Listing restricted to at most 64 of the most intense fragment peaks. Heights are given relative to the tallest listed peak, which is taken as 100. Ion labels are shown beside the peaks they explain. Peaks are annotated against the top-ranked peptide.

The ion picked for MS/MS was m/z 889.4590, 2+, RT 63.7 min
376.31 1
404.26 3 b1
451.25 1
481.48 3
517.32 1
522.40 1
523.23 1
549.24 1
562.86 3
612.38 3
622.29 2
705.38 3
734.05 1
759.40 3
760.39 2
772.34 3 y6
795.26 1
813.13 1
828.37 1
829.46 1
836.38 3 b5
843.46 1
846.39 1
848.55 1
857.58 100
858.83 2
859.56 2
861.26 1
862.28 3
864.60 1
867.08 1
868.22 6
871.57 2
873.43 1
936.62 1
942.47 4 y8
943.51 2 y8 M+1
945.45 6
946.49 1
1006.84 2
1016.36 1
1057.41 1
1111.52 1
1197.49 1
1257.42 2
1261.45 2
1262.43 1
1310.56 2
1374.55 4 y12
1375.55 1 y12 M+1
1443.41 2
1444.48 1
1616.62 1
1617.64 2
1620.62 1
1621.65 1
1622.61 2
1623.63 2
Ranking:
1. (tmtpro)-VIGM(ox)DVAASEFYR (prob. 75%)
2. other (prob. 25%)
Precursor neutral mass: 1776.903 Da

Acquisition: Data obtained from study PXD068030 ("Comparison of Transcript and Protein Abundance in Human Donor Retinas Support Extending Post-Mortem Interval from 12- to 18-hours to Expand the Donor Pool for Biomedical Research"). Biological source: Homo sapiens. Conditions of this sample: material: retina (macular punch inferior to fovea); mixed in multiplex: post-mortem interval 12 h and 18 h, 7 donors; fraction: high pH fraction 22% acetonitrile. Proteins were digested with trypsin. Recorded with CID fragmentation (instrument: Orbitrap Eclipse). The fragment scans are low resolution (about ±0.5 m/z).